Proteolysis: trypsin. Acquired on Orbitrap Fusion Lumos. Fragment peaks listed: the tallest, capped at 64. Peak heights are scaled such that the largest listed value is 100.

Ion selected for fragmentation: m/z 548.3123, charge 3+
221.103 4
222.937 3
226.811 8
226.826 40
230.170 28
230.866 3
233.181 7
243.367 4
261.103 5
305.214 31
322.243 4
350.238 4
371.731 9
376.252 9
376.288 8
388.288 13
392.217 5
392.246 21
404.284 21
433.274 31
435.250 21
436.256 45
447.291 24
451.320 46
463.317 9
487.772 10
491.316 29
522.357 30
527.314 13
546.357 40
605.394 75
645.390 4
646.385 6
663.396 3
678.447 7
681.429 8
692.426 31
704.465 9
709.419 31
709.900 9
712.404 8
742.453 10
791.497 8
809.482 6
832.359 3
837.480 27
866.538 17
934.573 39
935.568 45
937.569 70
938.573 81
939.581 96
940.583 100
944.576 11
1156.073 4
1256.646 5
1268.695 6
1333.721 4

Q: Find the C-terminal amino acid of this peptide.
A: It is lysine (K).

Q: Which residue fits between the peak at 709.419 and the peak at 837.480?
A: Taking the difference yields 128.061, in agreement with glutamine (Q), residue mass 128.059.

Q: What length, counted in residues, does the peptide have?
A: Number of residues: 8.

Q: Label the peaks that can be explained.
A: y1 (451.320) | y2 (522.357) | b1 (433.274) | b2 (546.357) | b3 (709.419) | b4 (837.480) | b5^2 (487.772) | y3-CH4SO (605.394) | y4-CH4SO (742.453) | a3 (681.429) | a4 (809.482) | tag ion (305.214)

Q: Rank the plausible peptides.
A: [TMTpro]-QLYQHM[Oxidation]AK[TMTpro] [0.99]

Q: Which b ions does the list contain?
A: b1, b2, b3, b4 and b5.

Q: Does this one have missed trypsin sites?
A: No missed sites.

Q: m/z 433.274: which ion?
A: Peak m/z 433.274 -> b1: the first residue (Q), charge 1+.